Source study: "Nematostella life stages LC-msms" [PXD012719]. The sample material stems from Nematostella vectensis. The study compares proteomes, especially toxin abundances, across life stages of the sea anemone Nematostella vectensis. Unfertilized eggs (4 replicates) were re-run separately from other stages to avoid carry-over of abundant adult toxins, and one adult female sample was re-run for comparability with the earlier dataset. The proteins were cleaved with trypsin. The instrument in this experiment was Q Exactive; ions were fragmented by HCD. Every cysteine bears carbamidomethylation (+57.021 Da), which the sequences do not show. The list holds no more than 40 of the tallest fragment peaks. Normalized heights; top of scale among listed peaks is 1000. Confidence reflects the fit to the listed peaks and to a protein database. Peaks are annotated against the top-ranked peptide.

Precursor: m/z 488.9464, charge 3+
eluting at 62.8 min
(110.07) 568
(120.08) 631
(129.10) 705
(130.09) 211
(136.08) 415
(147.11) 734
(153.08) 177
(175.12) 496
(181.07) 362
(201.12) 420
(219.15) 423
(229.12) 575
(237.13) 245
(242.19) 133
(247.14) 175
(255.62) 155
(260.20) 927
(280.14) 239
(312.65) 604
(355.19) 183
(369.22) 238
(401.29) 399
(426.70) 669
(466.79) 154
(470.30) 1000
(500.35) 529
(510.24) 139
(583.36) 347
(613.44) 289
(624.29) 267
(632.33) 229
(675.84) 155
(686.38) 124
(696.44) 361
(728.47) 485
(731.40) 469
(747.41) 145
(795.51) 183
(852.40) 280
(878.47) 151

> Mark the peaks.
- 175.12: y_1 +R
- 401.29: y_3 +II
- 500.35: y_4 +V
- 613.44: y_5 +I
- 728.47: y_6 +D
- 510.24: b_4
- 255.62: b_4^2
- 624.29: b_5 +N
- 312.65: b_5^2
- 852.40: b_7 +ID
- 426.70: b_7^2
- 110.07: immonium H

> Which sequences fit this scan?
TRHDNIDIVIIR 99%

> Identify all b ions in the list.
b4, b5 and b7.